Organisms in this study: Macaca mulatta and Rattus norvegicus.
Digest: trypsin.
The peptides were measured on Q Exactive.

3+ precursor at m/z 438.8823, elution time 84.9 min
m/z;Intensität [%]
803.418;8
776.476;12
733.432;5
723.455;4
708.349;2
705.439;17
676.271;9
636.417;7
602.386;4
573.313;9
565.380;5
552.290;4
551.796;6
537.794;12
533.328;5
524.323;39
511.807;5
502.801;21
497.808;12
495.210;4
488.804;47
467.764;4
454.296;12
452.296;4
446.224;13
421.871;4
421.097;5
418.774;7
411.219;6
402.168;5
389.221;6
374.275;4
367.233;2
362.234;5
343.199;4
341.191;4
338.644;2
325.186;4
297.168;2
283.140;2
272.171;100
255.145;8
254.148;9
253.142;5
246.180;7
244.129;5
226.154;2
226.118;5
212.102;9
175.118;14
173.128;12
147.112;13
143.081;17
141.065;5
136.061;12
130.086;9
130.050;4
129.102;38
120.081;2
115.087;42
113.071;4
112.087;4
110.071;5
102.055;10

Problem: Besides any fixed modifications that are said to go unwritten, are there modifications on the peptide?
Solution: Yes, this peptide has phosphorylation on S3 and phosphorylation on S9.

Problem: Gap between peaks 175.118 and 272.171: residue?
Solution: For a gap of 97.053, the match is proline (P), with residue mass 97.053.

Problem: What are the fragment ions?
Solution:
* 175.118 = y_1
* 272.171 = y_2
* 708.349 = y_5
* 411.219 = y_6++
* 467.764 = y_7++
* 143.081 = b_2
* 255.145 = y_2-NH3
* 341.191 = y_3-H3PO4
* 723.455 = y_6-H3PO4
* 362.234 = y_6-H3PO4++
* 418.774 = y_7-H3PO4++
* 454.296 = y_8-H3PO4++
* 537.794 = y_9-H3PO4++
* 573.313 = y_10-H3PO4++
* 212.102 = b_3-H3PO4
* 283.140 = b_4-H3PO4
* 115.087 = a_2
* 112.087 = immonium R-NH3

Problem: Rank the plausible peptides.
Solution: AAS[Phospho]ALLLRS[Phospho]PR - 0.99

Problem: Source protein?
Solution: Iron-sulfur cluster assembly enzyme ISCU (ISCU, A0A1D5RCM1, Macaca mulatta), residues 12 to 22 (not unique: other genes encoding it, 3).

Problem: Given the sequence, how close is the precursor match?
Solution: The theoretical m/z is 438.8825, which gives an error of -0.6 ppm.

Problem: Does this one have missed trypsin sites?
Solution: The number of missed sites is 1: after R8.